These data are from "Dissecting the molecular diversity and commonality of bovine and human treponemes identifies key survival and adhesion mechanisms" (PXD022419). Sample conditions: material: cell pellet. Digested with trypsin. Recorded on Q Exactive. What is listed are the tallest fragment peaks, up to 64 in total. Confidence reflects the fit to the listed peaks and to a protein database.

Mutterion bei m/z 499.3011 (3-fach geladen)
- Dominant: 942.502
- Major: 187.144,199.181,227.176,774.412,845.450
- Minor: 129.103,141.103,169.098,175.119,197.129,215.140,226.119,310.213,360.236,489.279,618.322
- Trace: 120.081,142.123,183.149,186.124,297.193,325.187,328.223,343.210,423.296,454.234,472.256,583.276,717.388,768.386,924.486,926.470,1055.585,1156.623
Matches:
- IIITIPAGVEEGKR, probability 98%
PTMs: none
Formula: C67H118N18O20
Precursor error: +3.0 ppm
Share of listed intensity explained: 94%
Bond coverage: 10 of 13
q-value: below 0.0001
Observed mass: 1494.881 Da
Assigned peaks:
942.502: y9
199.181: a2
845.450: y8
774.412: y7
187.144: int IT-CO
227.176: b2
197.129: int IT-H2O
141.103: int PA-CO
175.119: y1
618.322: y5
215.140: int IT
169.098: int PA
310.213: int IIT-H2O
360.236: y3
226.119: int PAG
489.279: y4
717.388: y6
924.486: y9-H2O
1055.585: y10
328.223: int IIT
325.187: int PAGV
423.296: b4-H2O
583.276: int PAGVEE
472.256: y4-NH3
186.124: int GK
343.210: y3-NH3